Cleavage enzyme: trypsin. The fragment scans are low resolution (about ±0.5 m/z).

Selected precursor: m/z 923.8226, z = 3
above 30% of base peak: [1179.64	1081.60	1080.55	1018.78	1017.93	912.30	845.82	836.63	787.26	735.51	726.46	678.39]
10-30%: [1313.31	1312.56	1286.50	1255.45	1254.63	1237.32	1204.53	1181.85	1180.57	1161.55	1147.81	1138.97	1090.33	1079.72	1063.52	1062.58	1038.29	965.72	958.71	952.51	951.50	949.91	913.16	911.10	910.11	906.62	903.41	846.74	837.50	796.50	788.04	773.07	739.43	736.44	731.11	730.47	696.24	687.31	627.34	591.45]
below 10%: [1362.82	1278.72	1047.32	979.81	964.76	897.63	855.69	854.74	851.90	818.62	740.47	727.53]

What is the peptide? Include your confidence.
VVVVDTLKPQPTISLVEDTGSNNTDK (99%)

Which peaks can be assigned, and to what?
1080.55 is y10 | 735.51 is y7 | 678.39 is y6 | 1081.60 is y10 M+1 | 726.46 is b7 | 1017.93 is b19²⁺ | 787.26 is b15-H2O²⁺ | 845.82 is b16²⁺ or y16²⁺ | 1179.64 is y11 | 1180.57 is y11 M+1 | 951.50 is y9 | 1161.55 is y11-H2O | 1079.72 is b10 | 1063.52 is y10-NH3 | 958.71 is y18²⁺ or b18-H2O²⁺ | 1204.53 is b23²⁺ | 1090.33 is b21²⁺ | 1312.56 is b25²⁺ | 696.24 is b13²⁺ | 736.44 is y7 M+1 | 952.51 is y9 M+1 | 1286.50 is y24²⁺ | 591.45 is y5 | 739.43 is b14²⁺ | 910.11 is y17²⁺ or b17²⁺ | 727.53 is b7 M+1

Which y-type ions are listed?
y5, y6, y7, y9, y10, y11 and y24.

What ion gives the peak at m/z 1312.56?
m/z 1312.56 is identified as b25²⁺, representing the first 25 residues (VVVVDTLKPQPTISLVEDTGSNNTD), charge 2+.

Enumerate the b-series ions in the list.
b7, b10, b13, b14, b19, b21, b23 and b25.

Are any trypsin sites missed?
No missed sites.